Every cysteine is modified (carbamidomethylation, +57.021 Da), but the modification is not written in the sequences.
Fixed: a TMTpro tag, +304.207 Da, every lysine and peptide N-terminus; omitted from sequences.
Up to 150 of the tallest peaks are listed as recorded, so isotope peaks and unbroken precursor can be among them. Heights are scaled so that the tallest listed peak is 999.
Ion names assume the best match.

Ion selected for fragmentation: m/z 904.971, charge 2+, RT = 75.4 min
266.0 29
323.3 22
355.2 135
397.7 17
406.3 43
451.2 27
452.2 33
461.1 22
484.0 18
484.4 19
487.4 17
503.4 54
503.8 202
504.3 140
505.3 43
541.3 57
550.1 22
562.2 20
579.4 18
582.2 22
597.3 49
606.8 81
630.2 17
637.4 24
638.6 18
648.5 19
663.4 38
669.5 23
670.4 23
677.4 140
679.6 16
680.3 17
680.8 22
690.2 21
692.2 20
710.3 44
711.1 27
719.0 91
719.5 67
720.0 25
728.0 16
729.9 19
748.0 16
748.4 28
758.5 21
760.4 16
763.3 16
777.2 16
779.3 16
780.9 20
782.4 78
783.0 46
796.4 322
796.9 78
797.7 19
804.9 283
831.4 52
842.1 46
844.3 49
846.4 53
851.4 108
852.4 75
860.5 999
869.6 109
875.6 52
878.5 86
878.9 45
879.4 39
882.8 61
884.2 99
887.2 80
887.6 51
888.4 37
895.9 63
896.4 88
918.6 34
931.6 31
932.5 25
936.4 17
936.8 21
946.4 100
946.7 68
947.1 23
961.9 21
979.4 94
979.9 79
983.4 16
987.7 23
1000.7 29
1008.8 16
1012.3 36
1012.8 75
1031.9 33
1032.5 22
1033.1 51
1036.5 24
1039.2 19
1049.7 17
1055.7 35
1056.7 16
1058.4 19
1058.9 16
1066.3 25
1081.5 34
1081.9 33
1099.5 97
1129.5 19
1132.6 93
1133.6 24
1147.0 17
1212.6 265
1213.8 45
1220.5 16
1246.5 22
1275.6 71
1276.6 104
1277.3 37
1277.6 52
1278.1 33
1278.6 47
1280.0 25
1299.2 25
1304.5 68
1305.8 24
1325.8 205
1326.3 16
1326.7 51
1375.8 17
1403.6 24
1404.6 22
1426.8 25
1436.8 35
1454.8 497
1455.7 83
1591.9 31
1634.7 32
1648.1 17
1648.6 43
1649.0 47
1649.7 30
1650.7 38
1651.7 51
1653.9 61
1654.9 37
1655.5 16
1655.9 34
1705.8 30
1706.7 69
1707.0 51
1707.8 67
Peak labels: 355.2: y3 | 406.3: b1 | 597.3: y5 | 677.4: b4 | 710.3: y6 | 748.4: b5 | 796.4: b12(2+) | 831.4: b6-H2O | 851.4: b13-H2O(2+) | 860.5: b13(2+) | 918.6: b7-H2O | 1081.5: b8-H2O | 1099.5: b8 | 1132.6: y10 | 1133.6: y10 isotope | 1212.6: b9 | 1325.8: b10 | 1403.6: y13 | 1404.6: y13 isotope | 1426.8: a11 | 1436.8: b11-H2O | 1454.8: b11 | 1455.7: b11 isotope | 1591.9: b12
Best hit: TVGDATSYILEHQA [99%]
Mods: only the fixed ones | Elemental formula: C73[13C]7H126N18[15N]2O27 | Share of listed intensity explained: 39% | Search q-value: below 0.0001 | Protein match: Acyl carrier protein (acpP, A0A291Q7K8) | Position in protein: 69-82 | Neutral mass: 1807.927 Da

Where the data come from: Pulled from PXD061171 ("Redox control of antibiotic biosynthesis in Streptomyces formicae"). Sample organism: Streptomyces formicae. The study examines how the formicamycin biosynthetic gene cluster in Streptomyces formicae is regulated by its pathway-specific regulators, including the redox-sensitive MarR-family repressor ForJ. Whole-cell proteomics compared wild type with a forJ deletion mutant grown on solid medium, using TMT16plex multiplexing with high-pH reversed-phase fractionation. Experimental condition: material: whole-cell biomass; medium: SFM agar; time: 5 days growth. Digestion of the proteins employed trypsin. Instrument and fragmentation method: Orbitrap Eclipse, CID. MS2 resolution: low (0.5 m/z tolerance).